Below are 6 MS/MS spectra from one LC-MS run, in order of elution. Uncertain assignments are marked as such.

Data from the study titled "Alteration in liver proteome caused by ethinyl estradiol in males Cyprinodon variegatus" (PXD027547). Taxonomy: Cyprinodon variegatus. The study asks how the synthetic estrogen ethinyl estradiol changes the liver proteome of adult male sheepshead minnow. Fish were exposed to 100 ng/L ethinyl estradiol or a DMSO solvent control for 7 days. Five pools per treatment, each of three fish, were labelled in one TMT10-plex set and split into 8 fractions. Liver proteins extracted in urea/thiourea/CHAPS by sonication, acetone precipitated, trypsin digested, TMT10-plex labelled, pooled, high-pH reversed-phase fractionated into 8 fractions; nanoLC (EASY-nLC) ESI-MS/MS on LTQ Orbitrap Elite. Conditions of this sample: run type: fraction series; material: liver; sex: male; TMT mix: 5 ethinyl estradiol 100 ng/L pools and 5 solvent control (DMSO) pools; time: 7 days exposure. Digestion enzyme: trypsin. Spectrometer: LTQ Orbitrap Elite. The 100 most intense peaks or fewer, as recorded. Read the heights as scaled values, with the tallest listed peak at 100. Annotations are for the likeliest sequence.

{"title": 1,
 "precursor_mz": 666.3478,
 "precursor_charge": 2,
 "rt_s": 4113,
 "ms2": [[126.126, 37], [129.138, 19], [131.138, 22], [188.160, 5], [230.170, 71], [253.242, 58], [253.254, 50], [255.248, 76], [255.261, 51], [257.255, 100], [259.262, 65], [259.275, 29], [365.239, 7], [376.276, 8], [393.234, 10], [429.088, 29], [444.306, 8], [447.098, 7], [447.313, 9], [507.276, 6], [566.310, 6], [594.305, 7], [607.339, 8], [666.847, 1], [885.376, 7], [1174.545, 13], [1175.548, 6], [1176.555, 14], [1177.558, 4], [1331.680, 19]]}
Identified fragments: 376.28 is y1 +K[TMT6plex], 447.31 is y2 +A, 607.34 is y3 +C[Carbamidomethyl], 393.23 is b1 +[TMT6plex]-Y, 507.28 is b3 +GG, 594.31 is b4 +S, 885.38 is b6 +MC[Carbamidomethyl], 365.24 is a1, 566.31 is a4, 1331.68 is prec, 230.17 is tag ion, 126.13 is reporter ion, 129.14 is reporter ion, 131.14 is reporter ion
Top candidate: [TMT6plex]-YGGSMC[Carbamidomethyl]AK[TMT6plex]
Probability: 0.90
Calculated mass: 1330.6779 Da

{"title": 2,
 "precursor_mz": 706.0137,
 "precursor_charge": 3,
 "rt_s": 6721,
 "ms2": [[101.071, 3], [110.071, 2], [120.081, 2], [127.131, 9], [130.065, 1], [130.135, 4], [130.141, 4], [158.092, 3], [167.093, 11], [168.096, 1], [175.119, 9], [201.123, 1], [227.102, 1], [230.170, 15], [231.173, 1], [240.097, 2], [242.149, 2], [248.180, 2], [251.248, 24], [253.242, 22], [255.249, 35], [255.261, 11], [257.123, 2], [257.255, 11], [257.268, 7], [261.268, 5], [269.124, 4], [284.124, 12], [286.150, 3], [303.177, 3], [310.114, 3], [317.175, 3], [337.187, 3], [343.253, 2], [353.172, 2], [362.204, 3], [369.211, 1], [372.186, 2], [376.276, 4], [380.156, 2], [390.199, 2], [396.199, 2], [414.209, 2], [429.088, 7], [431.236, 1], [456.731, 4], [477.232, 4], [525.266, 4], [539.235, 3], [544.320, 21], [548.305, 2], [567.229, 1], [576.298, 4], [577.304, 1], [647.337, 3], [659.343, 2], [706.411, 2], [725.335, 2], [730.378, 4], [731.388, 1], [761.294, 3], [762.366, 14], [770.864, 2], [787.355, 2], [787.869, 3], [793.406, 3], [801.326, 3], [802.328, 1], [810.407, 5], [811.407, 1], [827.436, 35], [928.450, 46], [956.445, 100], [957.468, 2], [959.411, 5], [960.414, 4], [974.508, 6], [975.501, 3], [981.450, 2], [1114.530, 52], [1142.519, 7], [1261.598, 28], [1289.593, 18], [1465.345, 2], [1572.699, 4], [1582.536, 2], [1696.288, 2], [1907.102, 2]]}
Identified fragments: 175.12 is y1 +R, 303.18 is y2 +Q, 431.24 is y3 +Q, 544.32 is y4 +L, 659.34 is y5 +D, 730.38 is y6 +A, 827.44 is y7 +P, 974.51 is y8 +F, 770.86 is y12++, 390.20 is b1 +[TMT6plex]-C[Carbamidomethyl], 477.23 is b2 +S, 576.30 is b3 +V, 647.34 is b4 +A, 762.37 is b5 +D, 956.45 is b6 +H[Carbamidomethyl], 1142.52 is b7 +W, 1289.59 is b8 +F, 1572.70 is b11 +PAD, 158.09 is y1-NH3, 286.15 is y2-NH3, 414.21 is y3-NH3, 810.41 is y7-NH3, 957.47 is y8-NH3, 362.20 is a1, 548.31 is a3, 928.45 is a6, 1114.53 is a7, 1261.60 is a8, 242.15 is int(LQ), 257.12 is int(QQ), 284.12 is int(PAD), 310.11 is int(DH[Carbamidomethyl]), 525.27 is int(PADLQ), 567.23 is int(ADH[Carbamidomethyl]W), 101.07 is Q immonium, 110.07 is H immonium, 120.08 is F immonium, 230.17 is tag ion, 127.13 is reporter ion, 130.14 is reporter ion, 130.14 is reporter ion, 231.17 is tag ion isotope, 577.30 is b3 isotope, 731.39 is y6 isotope, 811.41 is y7-NH3 isotope
Top candidate: [TMT6plex]-C[Carbamidomethyl]SVADH[Carbamidomethyl]WFPADLQQR
Probability: 0.75
Lower-ranked matches: another sequence or form, probability 0.25

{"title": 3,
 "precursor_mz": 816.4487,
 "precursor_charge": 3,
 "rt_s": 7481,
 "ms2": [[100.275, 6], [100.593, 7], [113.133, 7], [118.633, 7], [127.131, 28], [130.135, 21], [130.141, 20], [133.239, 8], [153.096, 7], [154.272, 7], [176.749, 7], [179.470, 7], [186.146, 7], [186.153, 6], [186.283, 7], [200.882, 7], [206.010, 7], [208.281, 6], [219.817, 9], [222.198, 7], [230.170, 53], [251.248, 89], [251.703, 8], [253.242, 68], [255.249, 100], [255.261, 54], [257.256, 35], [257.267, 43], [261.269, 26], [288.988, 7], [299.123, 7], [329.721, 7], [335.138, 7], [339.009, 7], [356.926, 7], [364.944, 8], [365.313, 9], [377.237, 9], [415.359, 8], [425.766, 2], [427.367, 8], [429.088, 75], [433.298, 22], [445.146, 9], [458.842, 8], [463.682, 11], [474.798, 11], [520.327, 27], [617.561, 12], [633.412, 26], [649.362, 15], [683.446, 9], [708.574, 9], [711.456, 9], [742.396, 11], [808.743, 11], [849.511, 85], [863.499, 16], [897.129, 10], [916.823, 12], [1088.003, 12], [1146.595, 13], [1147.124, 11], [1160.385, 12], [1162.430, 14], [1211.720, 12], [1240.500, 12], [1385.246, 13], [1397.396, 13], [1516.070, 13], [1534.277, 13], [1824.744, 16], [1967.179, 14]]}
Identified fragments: 433.30 is y2 +GK[TMT6plex], 520.33 is y3 +S, 633.41 is y4 +L, 863.50 is y6 +TE, 377.24 is b1 +[TMT6plex]-F, 474.80 is b4++ +K[TMT6plex]DV, 649.36 is b7++ +FSN[Deamidated], 742.40 is b9++ +GE, 230.17 is tag ion, 127.13 is reporter ion, 130.14 is reporter ion, 130.14 is reporter ion
Top candidate: [TMT6plex]-FK[TMT6plex]DVFSN[Deamidated]GETTELSGK[TMT6plex]
Probability: 0.80
Lower-ranked matches: another sequence or form, probability 0.20

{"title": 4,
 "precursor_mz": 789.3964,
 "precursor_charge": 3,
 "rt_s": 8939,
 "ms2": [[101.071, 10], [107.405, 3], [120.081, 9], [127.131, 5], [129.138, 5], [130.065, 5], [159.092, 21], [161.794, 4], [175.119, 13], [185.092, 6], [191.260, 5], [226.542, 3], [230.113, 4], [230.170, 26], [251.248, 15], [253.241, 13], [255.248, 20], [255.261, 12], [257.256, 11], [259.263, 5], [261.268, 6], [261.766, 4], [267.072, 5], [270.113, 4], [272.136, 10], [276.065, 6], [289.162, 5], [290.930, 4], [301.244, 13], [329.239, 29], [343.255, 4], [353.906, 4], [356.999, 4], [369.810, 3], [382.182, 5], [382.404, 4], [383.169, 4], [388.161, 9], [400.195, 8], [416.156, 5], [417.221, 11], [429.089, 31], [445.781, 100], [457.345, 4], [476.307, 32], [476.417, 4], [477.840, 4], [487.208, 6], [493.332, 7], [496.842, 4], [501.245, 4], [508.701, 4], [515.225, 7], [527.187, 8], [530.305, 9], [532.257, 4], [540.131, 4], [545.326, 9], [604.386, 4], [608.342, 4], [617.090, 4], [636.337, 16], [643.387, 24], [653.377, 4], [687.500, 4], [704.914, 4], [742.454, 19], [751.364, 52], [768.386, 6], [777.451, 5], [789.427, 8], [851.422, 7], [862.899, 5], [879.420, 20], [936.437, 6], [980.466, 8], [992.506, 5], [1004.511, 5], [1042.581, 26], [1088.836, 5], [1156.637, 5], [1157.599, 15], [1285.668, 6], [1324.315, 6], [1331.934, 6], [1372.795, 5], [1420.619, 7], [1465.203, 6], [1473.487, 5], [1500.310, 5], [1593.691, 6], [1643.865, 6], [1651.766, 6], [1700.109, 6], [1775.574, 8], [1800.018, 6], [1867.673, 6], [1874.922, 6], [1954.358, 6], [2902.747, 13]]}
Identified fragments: 175.12 is y1 +R, 289.16 is y2 +N, 417.22 is y3 +Q, 530.31 is y4 +I, 643.39 is y5 +L, 742.45 is y6 +V, 1042.58 is y9 +GGW, 1157.60 is y10 +N[Deamidated], 1285.67 is y11 +Q, 329.24 is b1 +[TMT6plex]-V, 476.31 is b2 +F, 636.34 is b3 +C[Carbamidomethyl], 751.36 is b4 +D, 879.42 is b5 +Q, 980.47 is b6 +T, 272.14 is y2-NH3, 400.20 is y3-NH3, 1420.62 is b11-H2O, 301.24 is a1, 608.34 is a3, 851.42 is a5, 416.16 is int(N[Deamidated]GGW), 101.07 is Q immonium, 120.08 is F immonium, 159.09 is W immonium, 230.17 is tag ion, 127.13 is reporter ion, 129.14 is reporter ion
Top candidate: [TMT6plex]-VFC[Carbamidomethyl]DQTTQN[Deamidated]GGWVLIQNR
Probability: 0.90
Calculated mass: 2365.1688 Da

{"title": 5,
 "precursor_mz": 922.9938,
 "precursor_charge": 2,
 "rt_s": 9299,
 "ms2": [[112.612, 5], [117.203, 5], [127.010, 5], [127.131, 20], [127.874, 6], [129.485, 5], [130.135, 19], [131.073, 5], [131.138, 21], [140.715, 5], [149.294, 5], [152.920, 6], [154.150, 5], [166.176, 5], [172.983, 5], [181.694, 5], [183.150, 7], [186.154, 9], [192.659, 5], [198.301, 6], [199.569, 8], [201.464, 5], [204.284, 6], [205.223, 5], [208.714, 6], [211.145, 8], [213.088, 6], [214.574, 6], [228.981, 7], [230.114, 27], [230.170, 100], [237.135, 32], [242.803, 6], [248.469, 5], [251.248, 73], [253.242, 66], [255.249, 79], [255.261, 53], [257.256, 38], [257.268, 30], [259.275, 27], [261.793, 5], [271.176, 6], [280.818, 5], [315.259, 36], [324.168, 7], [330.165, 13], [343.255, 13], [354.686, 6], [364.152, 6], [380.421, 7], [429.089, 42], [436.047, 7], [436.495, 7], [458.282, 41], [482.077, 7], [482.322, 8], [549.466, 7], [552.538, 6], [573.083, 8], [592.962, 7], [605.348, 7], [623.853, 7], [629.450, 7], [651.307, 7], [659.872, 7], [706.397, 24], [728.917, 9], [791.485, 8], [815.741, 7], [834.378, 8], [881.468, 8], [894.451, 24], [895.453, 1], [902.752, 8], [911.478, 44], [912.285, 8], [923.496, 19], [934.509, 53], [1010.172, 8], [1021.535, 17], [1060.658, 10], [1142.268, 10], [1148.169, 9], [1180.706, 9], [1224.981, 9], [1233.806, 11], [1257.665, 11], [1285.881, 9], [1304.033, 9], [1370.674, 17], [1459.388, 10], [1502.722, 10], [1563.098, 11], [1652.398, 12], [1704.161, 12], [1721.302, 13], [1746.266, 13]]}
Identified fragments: 230.11 is y2 +PN, 911.48 is y8, 1502.72 is y13, 343.26 is b1 +[TMT6plex]-I, 458.28 is b2 +D, 605.35 is b3 +F, 706.40 is b4 +T, 934.51 is b6 +LD, 1021.54 is b7 +S, 213.09 is y2-NH3, 894.45 is y8-NH3, 1370.67 is y12-NH3, 1257.67 is b9-NH3, 315.26 is a1, 330.17 is int(TLD), 364.15 is int(DFT), 230.17 is tag ion, 127.13 is reporter ion, 130.14 is reporter ion, 131.14 is reporter ion, 895.45 is y8-NH3 isotope
Top candidate: [TMT6plex]-IDFTLDSPRPLMPN
Probability: 0.99
Calculated mass: 1843.9705 Da

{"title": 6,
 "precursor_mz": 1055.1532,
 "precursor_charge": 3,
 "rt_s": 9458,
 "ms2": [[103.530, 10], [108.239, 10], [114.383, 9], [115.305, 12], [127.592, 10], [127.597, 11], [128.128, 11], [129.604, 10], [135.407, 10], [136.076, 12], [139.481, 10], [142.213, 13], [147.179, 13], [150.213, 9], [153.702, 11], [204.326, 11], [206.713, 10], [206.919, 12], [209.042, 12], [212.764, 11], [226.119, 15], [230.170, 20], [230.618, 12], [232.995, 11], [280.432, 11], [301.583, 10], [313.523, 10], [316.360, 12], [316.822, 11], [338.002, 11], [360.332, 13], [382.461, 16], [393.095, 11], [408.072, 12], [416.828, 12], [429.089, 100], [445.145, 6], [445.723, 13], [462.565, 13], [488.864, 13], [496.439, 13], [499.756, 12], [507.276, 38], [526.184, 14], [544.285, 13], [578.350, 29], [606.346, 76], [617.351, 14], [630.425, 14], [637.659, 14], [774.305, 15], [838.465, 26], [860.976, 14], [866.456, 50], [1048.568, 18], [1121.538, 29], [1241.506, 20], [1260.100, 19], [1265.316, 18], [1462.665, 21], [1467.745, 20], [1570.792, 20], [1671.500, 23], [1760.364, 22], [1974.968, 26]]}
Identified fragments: 1121.54 is y9, 1462.67 is y12 +PEN[Deamidated], 507.28 is b2 +[TMT6plex]-YN, 606.35 is b3 +V, 866.46 is b5 +PY, 578.35 is a3, 838.47 is a5, 136.08 is Y immonium, 230.17 is tag ion, 128.13 is reporter ion
Top candidate: [TMT6plex]-YNVPYPQMYSNDPEN[Deamidated]GNIFNC[Carbamidomethyl]IQR
Probability: 0.60
Lower-ranked matches: another sequence or form, probability 0.40